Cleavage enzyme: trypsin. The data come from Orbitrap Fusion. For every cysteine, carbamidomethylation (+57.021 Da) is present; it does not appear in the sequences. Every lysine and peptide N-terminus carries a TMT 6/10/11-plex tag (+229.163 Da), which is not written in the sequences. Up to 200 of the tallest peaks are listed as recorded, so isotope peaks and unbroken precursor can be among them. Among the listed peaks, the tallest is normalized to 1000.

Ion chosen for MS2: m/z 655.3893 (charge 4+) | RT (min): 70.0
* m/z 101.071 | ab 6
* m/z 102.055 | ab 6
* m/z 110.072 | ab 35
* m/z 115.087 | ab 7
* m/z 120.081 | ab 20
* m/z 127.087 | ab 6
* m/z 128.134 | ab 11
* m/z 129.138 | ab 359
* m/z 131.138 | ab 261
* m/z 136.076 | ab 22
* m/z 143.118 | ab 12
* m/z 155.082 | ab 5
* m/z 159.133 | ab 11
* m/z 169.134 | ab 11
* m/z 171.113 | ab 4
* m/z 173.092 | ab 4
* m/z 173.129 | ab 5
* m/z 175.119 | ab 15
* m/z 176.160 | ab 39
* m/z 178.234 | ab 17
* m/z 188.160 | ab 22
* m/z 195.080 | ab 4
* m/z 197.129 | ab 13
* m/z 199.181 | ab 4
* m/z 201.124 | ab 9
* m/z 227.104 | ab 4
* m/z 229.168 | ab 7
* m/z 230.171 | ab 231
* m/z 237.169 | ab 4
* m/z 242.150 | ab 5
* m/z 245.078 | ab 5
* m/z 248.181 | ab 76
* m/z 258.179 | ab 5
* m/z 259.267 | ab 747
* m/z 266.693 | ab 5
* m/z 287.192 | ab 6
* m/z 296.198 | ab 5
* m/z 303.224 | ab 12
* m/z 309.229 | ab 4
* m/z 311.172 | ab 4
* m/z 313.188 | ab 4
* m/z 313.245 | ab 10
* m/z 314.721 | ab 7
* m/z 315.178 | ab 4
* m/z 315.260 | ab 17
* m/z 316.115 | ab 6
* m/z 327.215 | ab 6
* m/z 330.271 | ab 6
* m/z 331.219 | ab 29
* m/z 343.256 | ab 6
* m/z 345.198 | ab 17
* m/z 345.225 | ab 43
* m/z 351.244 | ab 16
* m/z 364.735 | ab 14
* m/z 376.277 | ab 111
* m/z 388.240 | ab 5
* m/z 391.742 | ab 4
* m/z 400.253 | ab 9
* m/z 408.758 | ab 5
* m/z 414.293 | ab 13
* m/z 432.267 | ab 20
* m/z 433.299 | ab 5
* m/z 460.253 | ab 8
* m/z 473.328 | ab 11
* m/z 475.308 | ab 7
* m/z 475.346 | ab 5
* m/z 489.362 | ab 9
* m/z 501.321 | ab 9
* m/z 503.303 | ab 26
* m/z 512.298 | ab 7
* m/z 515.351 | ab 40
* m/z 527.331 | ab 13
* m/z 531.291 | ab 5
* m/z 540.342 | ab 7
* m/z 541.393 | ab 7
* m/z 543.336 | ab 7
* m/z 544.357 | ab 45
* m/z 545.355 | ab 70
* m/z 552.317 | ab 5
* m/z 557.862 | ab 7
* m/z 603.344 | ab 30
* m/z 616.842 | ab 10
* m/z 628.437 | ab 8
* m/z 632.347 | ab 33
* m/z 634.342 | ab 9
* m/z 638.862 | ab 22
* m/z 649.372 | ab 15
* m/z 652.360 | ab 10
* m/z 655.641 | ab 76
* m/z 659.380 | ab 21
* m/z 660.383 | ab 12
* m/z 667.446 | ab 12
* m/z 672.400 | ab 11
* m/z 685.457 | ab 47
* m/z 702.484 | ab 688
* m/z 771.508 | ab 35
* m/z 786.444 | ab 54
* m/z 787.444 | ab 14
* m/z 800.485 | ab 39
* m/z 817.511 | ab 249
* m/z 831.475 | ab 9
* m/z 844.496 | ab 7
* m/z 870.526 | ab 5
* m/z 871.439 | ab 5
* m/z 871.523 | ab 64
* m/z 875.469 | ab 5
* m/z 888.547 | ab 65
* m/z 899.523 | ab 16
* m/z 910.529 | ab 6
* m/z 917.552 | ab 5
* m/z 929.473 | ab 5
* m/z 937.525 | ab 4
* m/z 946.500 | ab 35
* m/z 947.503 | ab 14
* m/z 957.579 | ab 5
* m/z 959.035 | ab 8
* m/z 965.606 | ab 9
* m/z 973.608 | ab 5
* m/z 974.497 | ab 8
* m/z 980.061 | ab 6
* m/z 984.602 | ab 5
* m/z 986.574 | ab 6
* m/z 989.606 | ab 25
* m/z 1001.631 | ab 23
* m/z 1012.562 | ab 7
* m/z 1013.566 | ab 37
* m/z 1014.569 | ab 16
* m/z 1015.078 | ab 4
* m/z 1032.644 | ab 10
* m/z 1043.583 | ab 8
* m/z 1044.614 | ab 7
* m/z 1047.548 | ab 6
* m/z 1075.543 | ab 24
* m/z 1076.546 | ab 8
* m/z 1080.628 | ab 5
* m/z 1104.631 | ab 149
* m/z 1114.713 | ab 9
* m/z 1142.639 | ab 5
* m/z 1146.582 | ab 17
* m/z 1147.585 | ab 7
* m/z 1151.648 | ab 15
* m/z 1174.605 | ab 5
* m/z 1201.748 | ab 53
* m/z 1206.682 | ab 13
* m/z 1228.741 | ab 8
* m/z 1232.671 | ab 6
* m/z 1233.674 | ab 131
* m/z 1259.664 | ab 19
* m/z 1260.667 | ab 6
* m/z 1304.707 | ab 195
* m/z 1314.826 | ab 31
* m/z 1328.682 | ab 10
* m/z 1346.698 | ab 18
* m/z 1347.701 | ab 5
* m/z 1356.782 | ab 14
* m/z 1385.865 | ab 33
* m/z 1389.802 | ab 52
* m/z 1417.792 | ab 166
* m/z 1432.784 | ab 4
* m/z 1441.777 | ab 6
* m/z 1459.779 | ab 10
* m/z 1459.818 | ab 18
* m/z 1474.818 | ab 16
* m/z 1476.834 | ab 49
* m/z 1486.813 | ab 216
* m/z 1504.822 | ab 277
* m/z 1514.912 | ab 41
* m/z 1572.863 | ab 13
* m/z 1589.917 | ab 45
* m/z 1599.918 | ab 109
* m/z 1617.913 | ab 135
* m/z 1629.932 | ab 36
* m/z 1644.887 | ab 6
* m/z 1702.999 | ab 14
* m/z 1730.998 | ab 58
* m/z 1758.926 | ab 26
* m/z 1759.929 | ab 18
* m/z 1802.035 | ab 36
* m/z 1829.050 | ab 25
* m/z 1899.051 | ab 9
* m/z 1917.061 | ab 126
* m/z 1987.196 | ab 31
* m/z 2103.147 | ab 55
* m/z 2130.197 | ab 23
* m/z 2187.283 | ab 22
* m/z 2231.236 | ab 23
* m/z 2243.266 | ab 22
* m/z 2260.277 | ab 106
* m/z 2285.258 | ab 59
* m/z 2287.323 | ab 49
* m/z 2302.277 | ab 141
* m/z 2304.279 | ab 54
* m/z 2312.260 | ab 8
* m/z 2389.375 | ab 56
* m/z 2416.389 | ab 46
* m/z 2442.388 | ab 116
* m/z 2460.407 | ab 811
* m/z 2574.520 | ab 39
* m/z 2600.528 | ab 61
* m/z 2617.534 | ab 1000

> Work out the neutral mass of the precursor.
It comes to 2617.528 Da, via (m/z − 1.00728) × 4.

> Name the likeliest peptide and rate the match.
1. TTAEKDEALSLIAN(+0.98)GLRK | 99%

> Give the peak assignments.
102.055 immonium E, 128.134 reporter, 129.138 reporter, 131.138 reporter, 143.118 int(GL-CO), 155.082 int(TA-H2O), 171.113 int(GL), 173.092 int(TA), 173.129 int(LS-CO), 201.124 int(LS), 230.171 intact tag, 245.078 int(DE), 258.179 y2-NH3(2+), 266.693 y2(2+), 303.224 a1, 314.721 y3-NH3(2+), 316.115 int(DEA), 327.215 int(GLR), 331.219 b1, 376.277 y1, 432.267 b2, 475.308 a3, 501.321 y7(2+), 503.303 b3, 515.351 y2-NH3, 557.862 y8(2+), 628.437 y3-NH3, 632.347 b4, 685.457 y4-NH3, 702.484 y4, 800.485 y5-NH3, 817.511 y5, 871.523 y6-NH3, 888.547 y6, 959.035 b14(2+), 984.602 y7-NH3, 989.606 b5, 1001.631 y7, 1104.631 b6, 1114.713 y8, 1201.748 y9, 1233.674 b7, 1304.707 b8, 1314.826 y10, 1385.865 y11, 1389.802 a9, 1417.792 b9, 1476.834 a10, 1486.813 b10-H2O, 1504.822 b10, 1514.912 y12, 1589.917 a11, 1617.913 b11, 1629.932 y13, 1702.999 a12, 1730.998 b12, 1802.035 b13, 1899.051 b14-H2O, 1917.061 b14, 1987.196 y14, 2187.283 y16, 2243.266 b17

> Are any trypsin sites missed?
The sequence shows 2: after K5 and R17.

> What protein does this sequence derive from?
Gamma-glutamyl phosphate reductase (proA, P39821), residues 22 to 39.

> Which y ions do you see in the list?
y1, y2, y4, y5, y6, y7, y8, y9, y10, y11, y12, y13, y14 and y16.

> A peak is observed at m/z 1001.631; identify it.
At m/z 1001.631: y7, corresponding to the last 7 residues (IANGLRK), charge 1+.